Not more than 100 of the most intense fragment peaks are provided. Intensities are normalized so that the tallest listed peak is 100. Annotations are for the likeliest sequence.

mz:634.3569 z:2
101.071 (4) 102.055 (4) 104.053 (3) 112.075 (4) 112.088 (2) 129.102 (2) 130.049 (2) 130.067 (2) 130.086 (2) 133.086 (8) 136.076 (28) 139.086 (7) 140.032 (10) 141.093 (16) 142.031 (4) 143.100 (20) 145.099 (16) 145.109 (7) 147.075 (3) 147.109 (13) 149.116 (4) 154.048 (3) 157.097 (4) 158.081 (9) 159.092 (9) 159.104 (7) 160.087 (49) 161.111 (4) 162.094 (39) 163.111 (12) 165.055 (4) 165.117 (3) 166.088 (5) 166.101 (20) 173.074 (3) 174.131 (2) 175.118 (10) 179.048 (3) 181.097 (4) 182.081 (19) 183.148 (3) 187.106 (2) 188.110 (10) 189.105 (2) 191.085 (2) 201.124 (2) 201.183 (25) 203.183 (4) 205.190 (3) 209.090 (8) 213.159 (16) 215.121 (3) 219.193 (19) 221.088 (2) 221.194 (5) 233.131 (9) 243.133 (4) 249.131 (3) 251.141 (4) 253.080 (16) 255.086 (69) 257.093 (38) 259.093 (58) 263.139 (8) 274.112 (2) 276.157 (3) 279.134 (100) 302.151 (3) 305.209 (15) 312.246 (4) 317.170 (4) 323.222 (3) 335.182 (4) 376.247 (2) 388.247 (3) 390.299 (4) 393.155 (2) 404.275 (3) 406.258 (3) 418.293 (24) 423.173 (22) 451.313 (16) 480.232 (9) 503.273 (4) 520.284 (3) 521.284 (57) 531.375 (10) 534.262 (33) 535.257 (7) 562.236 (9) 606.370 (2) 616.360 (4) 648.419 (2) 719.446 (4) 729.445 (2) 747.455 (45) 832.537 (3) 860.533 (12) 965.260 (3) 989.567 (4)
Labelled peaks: 182.08: y1 +Y; 279.13: y2 +P; 406.26: b1 +[+304.2054]-T; 521.28: b2 +D; 747.46: b4 +LL; 860.53: b5 +L; 989.57: b6 +E; 503.27: b2-H2O; 616.36: b3-H2O; 729.45: b4-H2O; 606.37: a3; 832.54: a5; 102.06: E immonium; 136.08: Y immonium; 305.21: cleaved tag
ID: [+304.2054]-TDLLLEPY
Match confidence: 0.98
Mods: an iTRAQ 8-plex tag on the N-terminus
Chemical formula: C52[13C]7H94N11[15N]O18
Calculated mass: 1266.7014 Da
Precursor mass error: -1.7 ppm
Intensity explained: 27%
From protein: Myosin-9 (MYH9, P35579)
Residues: 290-297
Protein's organism: Homo sapiens
Observed mass: 1266.699 Da

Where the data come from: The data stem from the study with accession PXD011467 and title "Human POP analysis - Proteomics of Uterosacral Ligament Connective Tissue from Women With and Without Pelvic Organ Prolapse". Sample from Homo sapiens. Sample details: material: uterosacral ligament connective tissue. Digestion of the proteins employed trypsin. The measurements were made on Q Exactive.